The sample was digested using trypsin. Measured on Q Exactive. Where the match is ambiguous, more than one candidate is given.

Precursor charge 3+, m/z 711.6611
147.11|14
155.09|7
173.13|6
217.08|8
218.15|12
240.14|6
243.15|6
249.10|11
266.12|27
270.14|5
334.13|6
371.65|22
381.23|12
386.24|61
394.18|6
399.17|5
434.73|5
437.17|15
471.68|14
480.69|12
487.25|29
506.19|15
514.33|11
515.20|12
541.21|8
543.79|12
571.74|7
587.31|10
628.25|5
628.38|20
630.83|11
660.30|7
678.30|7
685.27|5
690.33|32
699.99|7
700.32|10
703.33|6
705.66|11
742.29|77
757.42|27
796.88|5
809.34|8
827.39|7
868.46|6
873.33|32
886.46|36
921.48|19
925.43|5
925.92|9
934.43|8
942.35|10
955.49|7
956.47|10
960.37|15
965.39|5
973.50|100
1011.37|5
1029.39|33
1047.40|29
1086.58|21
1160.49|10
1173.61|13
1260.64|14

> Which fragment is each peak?
147.11 y1 | 218.15 y2 | 386.24 y4 | 514.33 y5 | 628.38 y6 | 757.42 y7 | 886.46 y8 | 973.50 y9 | 487.25 y9++ | 1086.58 y10 | 543.79 y10++ | 1173.61 y11 | 587.31 y11++ | 1260.64 y12 | 630.83 y12++ | 796.88 y16++ | 934.43 y18++ | 266.12 b2 | 394.18 b3 | 628.25 b5 | 685.27 b6 | 742.29 b7 | 371.65 b7++ | 873.33 b8 | 437.17 b8++ | 960.37 b9 | 480.69 b9++ | 1047.40 b10 | 1160.49 b11 | 868.46 y8-H2O | 434.73 y8-H2O++ | 955.49 y9-H2O | 956.47 y9-NH3 | 925.43 y18-H2O++ | 925.92 y18-NH3++ | 249.10 b2-NH3 | 334.13 b6-H2O++ | 678.30 b7-CH4SO | 809.34 b8-CH4SO | 942.35 b9-H2O | 471.68 b9-H2O++ | 1029.39 b10-H2O | 515.20 b10-H2O++ | 571.74 b11-H2O++ | 690.33 parent-CH4SO+++ | 705.66 parent-H2O+++ | 217.08 int SE | 240.14 int PAA | 243.15 int NK

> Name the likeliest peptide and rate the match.
* HQQM(ox)SGGMSSLSEENKPAAK - 99%

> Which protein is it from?
Cell division protein FtsZ (ftsZ, A0A6L9JQG4), residues 340 to 359.

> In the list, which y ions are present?
y1, y2, y4, y5, y6, y7, y8, y9, y10, y11, y12, y16 and y18.